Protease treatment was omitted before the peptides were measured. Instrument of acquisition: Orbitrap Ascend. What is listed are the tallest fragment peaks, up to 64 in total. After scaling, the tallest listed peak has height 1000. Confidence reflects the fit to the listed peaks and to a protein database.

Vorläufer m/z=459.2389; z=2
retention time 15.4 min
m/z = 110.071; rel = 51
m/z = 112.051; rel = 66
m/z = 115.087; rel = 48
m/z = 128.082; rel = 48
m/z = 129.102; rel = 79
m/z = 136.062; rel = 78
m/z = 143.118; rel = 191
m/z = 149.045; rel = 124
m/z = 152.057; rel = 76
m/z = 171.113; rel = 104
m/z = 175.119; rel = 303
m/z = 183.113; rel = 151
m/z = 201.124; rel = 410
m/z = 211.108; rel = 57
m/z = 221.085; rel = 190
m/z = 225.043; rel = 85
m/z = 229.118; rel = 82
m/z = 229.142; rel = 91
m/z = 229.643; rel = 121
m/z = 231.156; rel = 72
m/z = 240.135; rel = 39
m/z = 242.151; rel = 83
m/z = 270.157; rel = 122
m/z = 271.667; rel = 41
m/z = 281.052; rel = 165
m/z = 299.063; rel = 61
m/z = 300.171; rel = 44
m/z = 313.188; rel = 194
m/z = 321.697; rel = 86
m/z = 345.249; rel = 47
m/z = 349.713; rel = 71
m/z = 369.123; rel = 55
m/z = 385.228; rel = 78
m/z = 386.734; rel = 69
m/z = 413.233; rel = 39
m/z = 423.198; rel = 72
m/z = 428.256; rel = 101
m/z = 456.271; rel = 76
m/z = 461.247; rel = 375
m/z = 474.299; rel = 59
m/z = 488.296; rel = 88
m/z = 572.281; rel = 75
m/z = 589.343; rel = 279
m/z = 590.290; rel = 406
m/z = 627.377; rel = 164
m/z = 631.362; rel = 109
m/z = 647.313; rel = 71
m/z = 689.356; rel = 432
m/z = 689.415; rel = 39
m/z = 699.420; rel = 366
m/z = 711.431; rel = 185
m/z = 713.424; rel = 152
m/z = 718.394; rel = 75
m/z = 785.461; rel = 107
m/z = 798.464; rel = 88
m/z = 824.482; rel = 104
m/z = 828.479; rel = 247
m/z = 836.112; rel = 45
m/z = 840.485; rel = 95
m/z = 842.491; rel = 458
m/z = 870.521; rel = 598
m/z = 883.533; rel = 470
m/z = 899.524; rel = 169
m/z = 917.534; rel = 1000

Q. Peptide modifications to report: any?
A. None to report.

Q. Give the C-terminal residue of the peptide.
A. Arginine, i.e. R.

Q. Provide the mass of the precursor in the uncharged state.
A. 916.463 Da, which is the difference m/z − 1.00728 multiplied by 2.

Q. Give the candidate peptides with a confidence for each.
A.
* EVVEGSAAR [95%]

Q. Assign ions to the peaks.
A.
* 175.119 = y1
* 201.124 = a2
* 211.108 = b2-H2O
* 229.118 = b2
* 461.247 = y5
* 572.281 = y6-H2O
* 590.290 = y6
* 689.356 = y7